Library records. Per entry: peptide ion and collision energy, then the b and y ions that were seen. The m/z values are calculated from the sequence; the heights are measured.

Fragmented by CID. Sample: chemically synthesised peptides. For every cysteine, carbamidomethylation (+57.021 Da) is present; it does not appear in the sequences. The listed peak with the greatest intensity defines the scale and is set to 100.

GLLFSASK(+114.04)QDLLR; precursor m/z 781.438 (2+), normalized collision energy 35
• 284.197, 16 b3
• 288.203, 14 y2
• 401.287, 28 y3
• 431.265, 9 b4
• 443.759, 3 y6 2+
• 459.756, 3 b8 2+
• 487.275, 8 y7 2+
• 516.314, 36 y4
• 518.297, 13 b5
• 522.793, 6 y8 2+
• 566.309, 15 y9 2+
• 581.299, 2 b10 2+
• 589.334, 12 b6
• 637.841, 2 b11 2+
• 639.844, 90 y10 2+
• 644.373, 58 y5
• 676.366, 10 b7
• 694.383, 4 b12 2+
• 696.386, 50 y11 2+
• 752.928, 32 y12 2+
• 886.510, 39 y6
• 918.504, 19 b8
• 973.543, 100 y7
• 1044.580, 71 y8
• 1046.563, 19 b9
• 1131.612, 94 y9
• 1161.590, 18 b10
• 1274.674, 13 b11
• 1278.680, 27 y10
• 1387.758, 31 b12
• 1391.764, 2 y11

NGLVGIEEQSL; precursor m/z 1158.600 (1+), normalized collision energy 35
• 347.193, 2 y3
• 384.224, 4 b4
• 441.246, 5 b5
• 476.235, 2 y4
• 554.330, 23 b6
• 605.278, 12 y5
• 683.372, 17 b7
• 718.362, 7 y6
• 775.383, 49 y7
• 812.415, 34 b8
• 874.452, 49 y8
• 940.473, 90 b9
• 987.536, 15 y9
• 1027.505, 100 b10
• 1044.557, 14 y10

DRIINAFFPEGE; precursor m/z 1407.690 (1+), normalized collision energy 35
• 431.177, 1 y4
• 578.246, 3 y5
• 612.346, 1 b5
• 683.383, 2 b6
• 796.351, 2 y7
• 830.452, 4 b7
• 977.520, 7 b8
• 1074.573, 2 b9
• 1203.616, 31 b10
• 1260.637, 6 b11
• 1292.663, 100 y11

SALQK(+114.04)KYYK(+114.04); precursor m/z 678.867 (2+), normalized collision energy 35
• 261.156, 66 y1
• 272.160, 7 b3
• 400.219, 4 b4
• 424.219, 49 y2
• 467.261, 1 b7 2+
• 543.291, 18 y6 2+
• 548.793, 3 b8 2+
• 587.282, 25 y3
• 599.833, 100 y7 2+
• 635.351, 10 y8 2+
• 642.357, 29 b5
• 715.377, 36 y4
• 770.452, 10 b6
• 933.515, 30 b7
• 957.515, 49 y5
• 1085.574, 10 y6
• 1096.579, 95 b8
• 1198.658, 2 y7

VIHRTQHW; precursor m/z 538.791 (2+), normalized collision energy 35
• 205.097, 8 y1
• 213.160, 3 b2
• 304.187, 1 b5 2+
• 342.156, 22 y2
• 350.219, 9 b3
• 368.217, 2 b6 2+
• 432.715, 100 y6 2+
• 436.746, 90 b7 2+
• 489.257, 16 y7 2+
• 506.320, 10 b4
• 571.262, 5 y4
• 607.367, 7 b5
• 727.363, 17 y5
• 735.426, 41 b6
• 864.422, 23 y6
• 872.485, 17 b7

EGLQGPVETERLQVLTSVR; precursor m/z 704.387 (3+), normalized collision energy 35
• 274.187, 1 y2
• 300.155, 3 b3
• 337.713, 1 y6 2+
• 361.219, 3 y3
• 428.214, 4 b4
• 458.285, 1 y8 2+
• 462.267, 9 y4
• 485.235, 1 b5
• 536.335, 4 y9 2+
• 575.351, 13 y5
• 598.799, 7 b11 2+
• 600.857, 5 y10 2+
• 651.380, 17 y11 2+
• 655.341, 2 b12 2+
• 674.420, 10 y6
• 681.357, 1 b7
• 715.902, 15 y12 2+
• 719.370, 1 b13 2+
• 765.436, 1 y13 2+
• 768.904, 4 b14 2+
• 802.478, 5 y7
• 813.962, 36 y14 2+
• 825.446, 1 b15 2+
• 842.473, 100 y15 2+
• 875.970, 2 b16 2+
• 906.502, 18 y16 2+
• 915.562, 2 y8

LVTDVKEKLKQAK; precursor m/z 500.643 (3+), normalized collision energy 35
• 213.160, 4 b2
• 358.245, 1 y6 2+
• 457.271, 2 b8 2+
• 474.303, 1 y4
• 486.814, 2 y8 2+
• 536.348, 5 y9 2+
• 587.388, 2 y5
• 593.861, 4 y10 2+
• 644.385, 100 y11 2+
• 677.409, 5 b12 2+
• 693.919, 5 y12 2+

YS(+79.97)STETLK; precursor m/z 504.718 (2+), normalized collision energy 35
• 147.113, 7 y1
• 245.647, 4 y4 2+
• 260.197, 9 y2
• 296.171, 1 y5 2+
• 331.069, 49 b2
• 339.687, 5 y6 2+
• 361.245, 36 y3
• 418.101, 9 b3
• 423.186, 7 y7 2+
• 490.287, 89 y4
• 519.149, 1 b4
• 591.335, 30 y5
• 648.191, 12 b5
• 678.367, 100 y6
• 749.239, 5 b6
• 845.365, 31 y7
• 862.323, 23 b7

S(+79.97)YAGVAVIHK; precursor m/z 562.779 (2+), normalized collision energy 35
• 284.172, 16 y2
• 331.069, 18 b2
• 333.719, 2 y6 2+
• 362.229, 10 y7 2+
• 397.256, 52 y3
• 402.106, 39 b3
• 459.128, 9 b4
• 479.279, 45 y9 2+
• 496.324, 24 y4
• 567.361, 14 y5
• 629.233, 2 b6
• 666.430, 14 y6
• 723.451, 100 y7
• 728.302, 2 b7
• 794.488, 24 y8
• 957.552, 1 y9
• 978.444, 17 b9

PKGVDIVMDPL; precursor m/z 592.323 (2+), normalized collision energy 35
• 229.155, 70 y2
• 344.182, 19 y3
• 382.245, 3 b4
• 475.222, 8 y4
• 478.250, 9 b9 2+
• 497.272, 12 b5
• 526.776, 54 b10 2+
• 543.797, 3 y10 2+
• 574.291, 42 y5
• 610.356, 27 b6
• 687.375, 7 y6
• 709.424, 18 b7
• 802.401, 2 y7
• 840.465, 22 b8
• 955.492, 100 b9
• 958.491, 1 y9
• 1052.544, 4 b10

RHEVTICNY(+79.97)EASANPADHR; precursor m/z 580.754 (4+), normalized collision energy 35
• 175.119, 1 y1
• 212.109, 3 b3 2+
• 249.625, 2 y4 2+
• 261.643, 7 b4 2+
• 289.807, 7 y8 3+
• 294.167, 8 b2
• 298.151, 29 y5 2+
• 299.485, 4 b7 3+
• 312.178, 33 y2
• 313.486, 5 y9 3+
• 337.499, 2 b8 3+
• 355.172, 11 y6 2+
• 368.709, 10 b6 2+
• 390.691, 4 y7 2+
• 418.509, 3 b9 3+
• 423.210, 12 b3
• 427.205, 10 y3
• 434.207, 11 y8 2+
• 437.510, 3 y11 3+
• 448.724, 12 b7 2+
• 461.523, 6 b10 3+
• 469.726, 14 y9 2+
• 475.525, 12 y12 3+
• 498.242, 11 y4
• 505.745, 8 b8 2+
• 514.213, 7 b12 3+
• 522.278, 30 b4
• 528.868, 82 y13 3+
• 534.247, 16 y10 2+
• 537.892, 8 b13 3+
• 566.563, 36 y14 3+
• 595.295, 44 y5
• 600.245, 20 y15 3+
• 608.257, 2 b15 3+
• 623.326, 31 b5
• 627.260, 15 b9 2+
• 631.937, 5 b16 3+
• 633.268, 7 y16 3+
• 655.762, 18 y11 2+
• 670.279, 3 b17 3+
• 676.282, 4 y17 3+
• 691.782, 24 b10 2+
• 709.338, 12 y6
• 712.783, 55 y12 2+
• 715.965, 6 b18 3+
• 721.969, 4 y18 3+
• 727.300, 21 b11 2+
• 736.410, 38 b6
• 770.816, 11 b12 2+
• 780.375, 4 y7
• 792.798, 100 y13 2+
• 806.335, 8 b13 2+
• 849.341, 30 y14 2+
• 863.356, 31 b14 2+
• 867.407, 1 y8
• 896.441, 4 b7
• 899.864, 23 y15 2+
• 949.399, 3 y16 2+
• 1004.915, 4 b17 2+
• 1010.484, 1 b8
• 1013.920, 2 y17 2+
• 1067.486, 1 y10